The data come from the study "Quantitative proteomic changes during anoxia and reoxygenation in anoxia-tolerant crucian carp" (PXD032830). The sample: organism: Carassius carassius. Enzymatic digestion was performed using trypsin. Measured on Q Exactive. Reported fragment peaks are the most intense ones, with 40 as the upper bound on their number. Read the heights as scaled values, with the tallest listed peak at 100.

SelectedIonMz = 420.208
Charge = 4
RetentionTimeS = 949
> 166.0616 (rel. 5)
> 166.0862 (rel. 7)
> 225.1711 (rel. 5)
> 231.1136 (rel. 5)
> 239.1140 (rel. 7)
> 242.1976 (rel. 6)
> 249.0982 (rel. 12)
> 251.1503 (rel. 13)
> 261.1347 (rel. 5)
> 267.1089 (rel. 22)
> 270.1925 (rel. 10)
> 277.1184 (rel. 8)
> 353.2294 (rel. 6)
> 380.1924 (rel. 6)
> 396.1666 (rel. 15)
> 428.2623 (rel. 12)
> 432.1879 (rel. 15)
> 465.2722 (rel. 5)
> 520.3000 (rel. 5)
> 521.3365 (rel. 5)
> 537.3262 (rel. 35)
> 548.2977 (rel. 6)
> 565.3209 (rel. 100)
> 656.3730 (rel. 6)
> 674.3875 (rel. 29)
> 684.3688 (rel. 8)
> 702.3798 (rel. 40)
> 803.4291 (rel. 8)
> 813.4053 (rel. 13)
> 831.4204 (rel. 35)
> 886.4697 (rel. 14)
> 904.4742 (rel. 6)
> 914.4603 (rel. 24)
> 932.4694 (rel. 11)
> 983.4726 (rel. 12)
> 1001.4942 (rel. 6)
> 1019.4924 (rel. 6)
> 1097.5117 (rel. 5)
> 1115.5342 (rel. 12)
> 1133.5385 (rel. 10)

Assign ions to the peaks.
y1 +F (166.0862); y3 +HE (432.1879); b2 +RL (270.1925); b4 +TG (428.2623); b5 +H (565.3209); b6 +H (702.3798); b7 +E (831.4204); b8 +T (932.4694); b9 +S (1019.4924); b10 +N (1133.5385); y2-H2O (277.1184); b3-H2O (353.2294); b5-NH3 (548.2977); b6-H2O (684.3688); b7-H2O (813.4053); b8-H2O (914.4603); b9-H2O (1001.4942); b10-H2O (1115.5342); a2 (242.1976); a5 (537.3262); a6 (674.3875); a7 (803.4291); a8 (904.4742); int. HE-CO (239.1140); int. HE-H2O (249.0982); int. IH (251.1503); int. HE (267.1089); int. IHE (380.1924)

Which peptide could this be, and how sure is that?
- RLTGHHETSNIHEF (0.99)

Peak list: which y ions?
y1 and y3.